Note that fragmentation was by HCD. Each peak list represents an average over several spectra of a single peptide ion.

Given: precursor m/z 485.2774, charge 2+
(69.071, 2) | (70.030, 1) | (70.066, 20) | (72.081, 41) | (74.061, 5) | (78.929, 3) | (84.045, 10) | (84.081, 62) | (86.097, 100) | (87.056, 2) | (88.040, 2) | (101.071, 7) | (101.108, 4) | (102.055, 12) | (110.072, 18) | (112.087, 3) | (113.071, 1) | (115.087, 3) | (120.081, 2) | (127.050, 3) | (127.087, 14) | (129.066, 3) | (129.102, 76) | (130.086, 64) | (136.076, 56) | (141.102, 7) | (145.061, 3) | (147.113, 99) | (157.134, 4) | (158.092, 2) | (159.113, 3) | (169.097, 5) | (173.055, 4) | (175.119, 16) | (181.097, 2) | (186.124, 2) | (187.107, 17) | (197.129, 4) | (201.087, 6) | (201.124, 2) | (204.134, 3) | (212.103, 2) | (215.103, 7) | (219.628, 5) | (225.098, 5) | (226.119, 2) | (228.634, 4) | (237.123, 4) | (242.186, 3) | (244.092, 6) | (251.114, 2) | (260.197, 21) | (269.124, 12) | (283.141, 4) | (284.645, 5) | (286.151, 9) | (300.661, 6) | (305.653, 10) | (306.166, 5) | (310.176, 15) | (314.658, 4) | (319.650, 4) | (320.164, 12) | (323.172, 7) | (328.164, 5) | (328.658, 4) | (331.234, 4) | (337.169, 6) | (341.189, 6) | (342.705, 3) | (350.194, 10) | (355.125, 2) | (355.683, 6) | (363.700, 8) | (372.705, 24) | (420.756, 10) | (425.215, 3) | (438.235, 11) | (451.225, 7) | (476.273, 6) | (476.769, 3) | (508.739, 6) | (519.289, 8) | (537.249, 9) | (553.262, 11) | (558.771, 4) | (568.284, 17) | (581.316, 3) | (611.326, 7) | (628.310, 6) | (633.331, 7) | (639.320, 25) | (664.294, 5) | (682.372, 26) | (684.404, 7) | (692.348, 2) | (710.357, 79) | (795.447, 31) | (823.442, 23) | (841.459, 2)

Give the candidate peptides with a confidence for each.
ERPNAAAIK
Probability: 99%

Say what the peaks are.
86.097: immonium L/I, 147.113: y1, 710.357: b7, 129.102: y1-18, 130.086: y1-17, 84.081: immonium K-17, 795.447: a8, 682.372: a7, 639.320: b6, 823.442: b8, 260.197: y2, 70.066: immonium P, 568.284: b5, 320.164: b6^2, 102.055: a1, 269.124: b2-17, 84.045: immonium E-18, 420.756: y8^2, 286.151: b2, 684.404: y7, 611.326: a6, 355.683: b7^2, 476.273: precursor-18^2, 284.645: b5^2, 328.164: internal NAAA, 331.234: y3, 283.141: internal PNA, 101.108: immonium K, 342.705: y7^2, 242.186: y2-18, 476.769: precursor-18^2 13C, 112.087: immonium R-17, 425.215: internal PNAAA, 212.103: internal PN, 692.348: b7-18, 87.056: immonium N

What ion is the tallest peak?
m/z 86.097 = immonium L/I; the immonium ion of leucine or isoleucine.

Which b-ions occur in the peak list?
b2, b5, b6, b7 and b8.